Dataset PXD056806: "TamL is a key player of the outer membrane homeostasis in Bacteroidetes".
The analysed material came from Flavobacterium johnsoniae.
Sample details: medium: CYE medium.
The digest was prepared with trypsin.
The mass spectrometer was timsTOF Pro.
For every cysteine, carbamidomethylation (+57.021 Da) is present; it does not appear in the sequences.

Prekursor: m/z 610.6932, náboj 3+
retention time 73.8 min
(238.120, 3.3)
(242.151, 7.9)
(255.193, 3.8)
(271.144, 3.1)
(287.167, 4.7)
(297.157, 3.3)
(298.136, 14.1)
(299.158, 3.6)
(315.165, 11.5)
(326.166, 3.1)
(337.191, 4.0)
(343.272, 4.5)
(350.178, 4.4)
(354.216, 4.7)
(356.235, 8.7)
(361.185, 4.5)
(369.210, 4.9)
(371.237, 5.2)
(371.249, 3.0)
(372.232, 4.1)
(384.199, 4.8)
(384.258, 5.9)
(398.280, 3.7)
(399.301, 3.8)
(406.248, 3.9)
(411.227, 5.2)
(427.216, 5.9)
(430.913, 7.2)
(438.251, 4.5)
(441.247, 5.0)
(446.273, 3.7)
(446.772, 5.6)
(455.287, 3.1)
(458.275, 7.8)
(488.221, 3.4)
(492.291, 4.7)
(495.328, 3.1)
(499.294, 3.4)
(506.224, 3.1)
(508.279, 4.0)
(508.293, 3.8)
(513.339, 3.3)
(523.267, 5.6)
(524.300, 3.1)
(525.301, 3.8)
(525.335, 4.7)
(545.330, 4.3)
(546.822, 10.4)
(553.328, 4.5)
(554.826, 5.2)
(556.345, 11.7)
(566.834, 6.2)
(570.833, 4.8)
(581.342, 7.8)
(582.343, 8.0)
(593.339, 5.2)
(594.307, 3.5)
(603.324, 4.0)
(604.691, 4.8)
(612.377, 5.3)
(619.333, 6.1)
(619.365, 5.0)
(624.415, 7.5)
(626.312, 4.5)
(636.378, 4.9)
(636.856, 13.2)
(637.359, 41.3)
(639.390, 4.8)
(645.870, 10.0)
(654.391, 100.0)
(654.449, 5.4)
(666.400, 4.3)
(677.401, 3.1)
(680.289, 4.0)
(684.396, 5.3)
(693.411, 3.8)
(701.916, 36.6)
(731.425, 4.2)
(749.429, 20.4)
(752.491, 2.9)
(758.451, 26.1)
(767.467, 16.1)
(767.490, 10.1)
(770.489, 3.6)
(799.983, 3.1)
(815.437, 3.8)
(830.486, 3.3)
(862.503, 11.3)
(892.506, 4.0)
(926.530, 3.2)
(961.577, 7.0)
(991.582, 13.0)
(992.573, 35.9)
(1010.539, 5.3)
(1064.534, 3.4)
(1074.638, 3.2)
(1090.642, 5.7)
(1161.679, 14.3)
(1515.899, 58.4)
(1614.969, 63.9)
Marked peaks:
371.237 → y3
458.275 → y4
654.391 → y6
767.467 → y7
991.582 → y9
1090.642 → y10
1161.679 → y11
581.342 → y11(2+)
701.916 → y13(2+)
1515.899 → y14
758.451 → y14(2+)
1614.969 → y15
315.165 → b3
926.530 → b9
637.359 → b12(2+)
354.216 → y3-17
441.247 → y4-17
636.378 → y6-18
636.856 → y12-17(2+)
693.411 → y13-17(2+)
297.157 → b3-18
298.136 → b3-17
411.227 → b4-17
524.300 → b5-17
287.167 → a3
604.691 → precursor-18(3+)
242.151 → int(LQ)
Putative peptide: NTVLLQAVSHLPVSPVR
Probability correct: 0.99
PTMs: none | Theoretical neutral mass: 1829.0523 Da | Matched intensity: 55% | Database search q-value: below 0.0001 | Protein: SusC-like TonB-dependent receptor (Fjoh_3127, A5FF77) | Position in protein: 366-382 | Species: Flavobacterium johnsoniae | Precursor neutral mass: 1829.058 Da | Order taken from the database: N1-T2, L5-Q6, P15-R17